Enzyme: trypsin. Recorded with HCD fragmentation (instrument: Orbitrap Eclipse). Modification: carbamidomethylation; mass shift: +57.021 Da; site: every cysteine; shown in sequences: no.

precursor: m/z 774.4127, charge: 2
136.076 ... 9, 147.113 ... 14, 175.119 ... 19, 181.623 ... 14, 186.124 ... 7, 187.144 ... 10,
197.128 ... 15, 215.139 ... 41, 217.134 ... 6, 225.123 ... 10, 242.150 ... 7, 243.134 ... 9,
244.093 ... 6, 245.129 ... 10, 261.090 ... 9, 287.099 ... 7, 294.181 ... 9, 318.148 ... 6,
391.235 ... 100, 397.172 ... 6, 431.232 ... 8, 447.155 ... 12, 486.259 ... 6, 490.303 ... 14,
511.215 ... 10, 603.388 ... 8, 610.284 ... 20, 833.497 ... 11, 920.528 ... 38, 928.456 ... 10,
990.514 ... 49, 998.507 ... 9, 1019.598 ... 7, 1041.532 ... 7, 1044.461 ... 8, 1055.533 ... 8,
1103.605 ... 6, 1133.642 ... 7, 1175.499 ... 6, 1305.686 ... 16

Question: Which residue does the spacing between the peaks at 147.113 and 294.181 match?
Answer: Spacing 147.068 -> phenylalanine (F), residue mass 147.068.

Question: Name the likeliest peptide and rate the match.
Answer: ELGDNVSMVLVPFK
Confidence: very strong

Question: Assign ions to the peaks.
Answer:
ion	m/z
y1	147.11
internal VP	197.13
a2	215.14
internal PF-CO	217.13
b2-H2O	225.12
b2	243.13
internal PF	245.13
internal GDN	287.10
y2	294.18
internal VSM	318.15
y3	391.24
b4-H2O	397.17
internal SMVL	431.23
y4	490.30
b5-H2O	511.22
y5	603.39
b6-H2O	610.28
y7	833.50
y8	920.53
y9	1019.60
y10	1133.64
y12	1305.69

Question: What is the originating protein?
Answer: CMP-N-acetylneuraminate-beta-galactosamide-alpha-2,3-sialyltransferase 1 (LOC113830645, A0A9J7GNI7), residues 197 to 210 (other genes whose proteins hold it: 2).

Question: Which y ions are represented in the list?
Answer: y1, y2, y3, y4, y5, y7, y8, y9, y10 and y12.